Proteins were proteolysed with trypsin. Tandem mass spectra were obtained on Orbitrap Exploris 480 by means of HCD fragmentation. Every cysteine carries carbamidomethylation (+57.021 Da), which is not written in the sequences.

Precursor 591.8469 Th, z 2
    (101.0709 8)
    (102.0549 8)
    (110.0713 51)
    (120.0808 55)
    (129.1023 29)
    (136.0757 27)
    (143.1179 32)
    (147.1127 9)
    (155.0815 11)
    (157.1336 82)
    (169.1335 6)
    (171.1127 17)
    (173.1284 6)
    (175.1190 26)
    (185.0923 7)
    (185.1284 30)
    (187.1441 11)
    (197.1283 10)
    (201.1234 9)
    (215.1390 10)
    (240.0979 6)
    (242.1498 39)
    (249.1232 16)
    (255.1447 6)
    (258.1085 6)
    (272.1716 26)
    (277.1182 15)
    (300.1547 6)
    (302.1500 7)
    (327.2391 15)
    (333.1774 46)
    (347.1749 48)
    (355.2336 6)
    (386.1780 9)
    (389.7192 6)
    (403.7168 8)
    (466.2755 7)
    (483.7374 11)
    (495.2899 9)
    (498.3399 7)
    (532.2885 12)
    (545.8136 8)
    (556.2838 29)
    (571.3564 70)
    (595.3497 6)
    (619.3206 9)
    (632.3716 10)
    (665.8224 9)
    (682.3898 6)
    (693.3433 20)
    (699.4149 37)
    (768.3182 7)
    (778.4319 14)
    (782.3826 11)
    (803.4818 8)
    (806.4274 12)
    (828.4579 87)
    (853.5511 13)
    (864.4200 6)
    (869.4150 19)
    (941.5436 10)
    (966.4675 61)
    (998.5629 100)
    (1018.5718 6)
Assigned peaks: 175.1190 (y1); 571.3564 (y5); 699.4149 (y6); 828.4579 (y7); 941.5436 (y8); 998.5629 (y9); 185.1284 (b2); 242.1498 (b3); 355.2336 (b4); 682.3898 (y6-NH3); 157.1336 (a2); 327.2391 (a4); 300.1547 (int(GIE)); 101.0709 (immonium Q); 102.0549 (immonium E)
Sequence: AIGIEQPSLVR
Reliability: confident, 99%
PTMs: none | Chemical formula: C52H91N15O16 | Precursor mass error: +2.0 ppm | Share of listed intensity explained: 40% | Backbone bonds with an ion: 6 of 10